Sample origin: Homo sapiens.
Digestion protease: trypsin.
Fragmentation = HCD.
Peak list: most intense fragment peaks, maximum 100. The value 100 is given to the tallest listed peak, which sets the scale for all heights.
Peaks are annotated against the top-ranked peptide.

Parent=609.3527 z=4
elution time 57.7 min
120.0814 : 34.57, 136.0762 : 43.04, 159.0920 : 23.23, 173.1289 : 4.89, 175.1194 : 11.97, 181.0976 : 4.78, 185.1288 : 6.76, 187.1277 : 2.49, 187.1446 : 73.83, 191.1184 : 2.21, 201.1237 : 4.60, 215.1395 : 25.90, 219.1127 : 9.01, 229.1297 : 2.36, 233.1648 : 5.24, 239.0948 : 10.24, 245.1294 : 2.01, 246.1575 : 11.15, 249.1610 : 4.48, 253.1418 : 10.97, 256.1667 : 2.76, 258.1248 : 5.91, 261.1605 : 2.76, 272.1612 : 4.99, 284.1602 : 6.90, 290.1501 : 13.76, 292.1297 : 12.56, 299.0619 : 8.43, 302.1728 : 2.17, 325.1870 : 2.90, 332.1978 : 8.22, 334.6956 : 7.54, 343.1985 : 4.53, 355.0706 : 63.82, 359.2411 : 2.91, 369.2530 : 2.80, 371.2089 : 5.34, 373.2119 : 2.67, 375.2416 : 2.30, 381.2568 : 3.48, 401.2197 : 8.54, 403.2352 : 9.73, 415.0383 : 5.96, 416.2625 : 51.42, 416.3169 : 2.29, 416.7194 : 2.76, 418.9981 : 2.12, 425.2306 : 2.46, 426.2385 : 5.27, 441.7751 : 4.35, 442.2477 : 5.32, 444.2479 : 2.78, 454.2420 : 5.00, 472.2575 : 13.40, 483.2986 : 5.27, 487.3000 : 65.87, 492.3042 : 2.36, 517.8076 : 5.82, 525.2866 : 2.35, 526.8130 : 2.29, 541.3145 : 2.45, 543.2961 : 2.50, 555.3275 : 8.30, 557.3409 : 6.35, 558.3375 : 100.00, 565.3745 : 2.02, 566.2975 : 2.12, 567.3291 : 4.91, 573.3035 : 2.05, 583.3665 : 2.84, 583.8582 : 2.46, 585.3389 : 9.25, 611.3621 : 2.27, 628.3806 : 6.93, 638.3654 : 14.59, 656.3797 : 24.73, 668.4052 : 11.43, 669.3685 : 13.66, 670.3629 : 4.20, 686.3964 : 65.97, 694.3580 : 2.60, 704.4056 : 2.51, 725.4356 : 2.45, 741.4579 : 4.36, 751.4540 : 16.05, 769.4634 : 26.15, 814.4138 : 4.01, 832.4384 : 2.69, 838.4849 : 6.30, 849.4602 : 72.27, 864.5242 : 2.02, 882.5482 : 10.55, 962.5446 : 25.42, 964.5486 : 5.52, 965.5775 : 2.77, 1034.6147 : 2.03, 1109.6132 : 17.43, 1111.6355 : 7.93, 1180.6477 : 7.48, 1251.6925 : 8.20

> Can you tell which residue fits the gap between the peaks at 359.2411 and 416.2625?
Gap of 57.0214 observed, consistent with residue mass 57.0215 for glycine (G).

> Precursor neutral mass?
Result 2433.382 Da; calc: (m/z − 1.00728) × 4.

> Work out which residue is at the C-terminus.
It is arginine (R).

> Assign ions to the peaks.
m/z 120.0814: imm(F)
m/z 136.0762: imm(Y)
m/z 159.0920: imm(W)
m/z 173.1289: internal SL-CO
m/z 175.1194: y1
m/z 185.1288: internal AL
m/z 187.1446: a2
m/z 191.1184: internal AF-CO
m/z 201.1237: internal SL
m/z 215.1395: b2
m/z 219.1127: internal AF
m/z 229.1297: y2-NH3
m/z 233.1648: internal FL-CO
m/z 246.1575: y2
m/z 256.1667: internal ALA
m/z 258.1248: internal WA
m/z 261.1605: internal FL
m/z 272.1612: internal SLA
m/z 284.1602: internal LTS-H2O
m/z 290.1501: internal AAF
m/z 292.1297: internal YQ
m/z 302.1728: internal LTS
m/z 332.1978: internal AFL
m/z 343.1985: internal SLAA
m/z 359.2411: y3
m/z 369.2530: internal ALAL
m/z 371.2089: internal LWA
m/z 373.2119: internal TSLA
m/z 401.2197: b3
m/z 403.2352: internal LAAF
m/z 416.2625: y4
m/z 416.7194: y8-NH3++
m/z 425.2306: y8++
m/z 442.2477: internal WALA
m/z 454.2420: b4-H2O
m/z 472.2575: b4
m/z 487.3000: y5
m/z 541.3145: y6-NH3
m/z 558.3375: y6
m/z 567.3291: b5-H2O
m/z 585.3389: b5
m/z 628.3806: a6
m/z 638.3654: b6-H2O
m/z 656.3797: b6
m/z 669.3685: y7-NH3
m/z 686.3964: y7
m/z 751.4540: b7-H2O
m/z 769.4634: b7
m/z 832.4384: y8-NH3
m/z 849.4602: y8
m/z 882.5482: b8
m/z 962.5446: y9
m/z 965.5775: b9-H2O
m/z 1109.6132: y10
m/z 1180.6477: y11
m/z 1251.6925: y12

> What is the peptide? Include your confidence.
TLWALALLTSLAAFLYQAAGLAR
Estimated confidence: 99%